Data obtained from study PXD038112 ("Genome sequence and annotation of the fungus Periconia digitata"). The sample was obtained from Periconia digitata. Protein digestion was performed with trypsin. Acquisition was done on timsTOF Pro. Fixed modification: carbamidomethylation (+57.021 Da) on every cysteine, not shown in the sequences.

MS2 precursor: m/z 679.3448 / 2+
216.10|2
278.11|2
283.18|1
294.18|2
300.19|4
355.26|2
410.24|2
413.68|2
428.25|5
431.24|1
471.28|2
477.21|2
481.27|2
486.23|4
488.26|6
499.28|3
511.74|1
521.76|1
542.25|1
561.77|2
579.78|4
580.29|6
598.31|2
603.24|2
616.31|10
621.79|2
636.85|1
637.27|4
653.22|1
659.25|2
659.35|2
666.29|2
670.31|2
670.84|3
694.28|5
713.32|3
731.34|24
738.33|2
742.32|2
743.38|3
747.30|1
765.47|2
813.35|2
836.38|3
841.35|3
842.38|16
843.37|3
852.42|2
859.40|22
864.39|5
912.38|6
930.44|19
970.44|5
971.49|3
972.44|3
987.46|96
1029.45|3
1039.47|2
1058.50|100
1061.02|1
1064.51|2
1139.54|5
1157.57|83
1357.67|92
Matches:
* SLVAGAQDQGHFK, 99%
Modified residues: none | Intensity explained: 69% | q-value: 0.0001 | Source protein: Plasma membrane ATPase (PDIGIT_LOCUS4221, A0A9W4U9B9) | Taxon: Periconia digitata | Measured neutral mass: 1356.675 Da | Specificity: one end was not made by the enzyme | Residues the ladder does not order: S1-L2, F12-K13
Ions assigned:
mz,ion
294.18,y2
431.24,y3
488.26,y4
616.31,y5
731.34,y6
859.40,y7
930.44,y8
987.46,y9
1058.50,y10
1157.57,y11
300.19,b3
428.25,b5
499.28,b6
1064.51,b11
713.32,y6-H2O
842.38,y7-NH3
970.44,y9-NH3
1139.54,y11-H2O
410.24,b5-H2O
481.27,b6-H2O
852.42,b9-H2O
670.84,precursor-NH3^2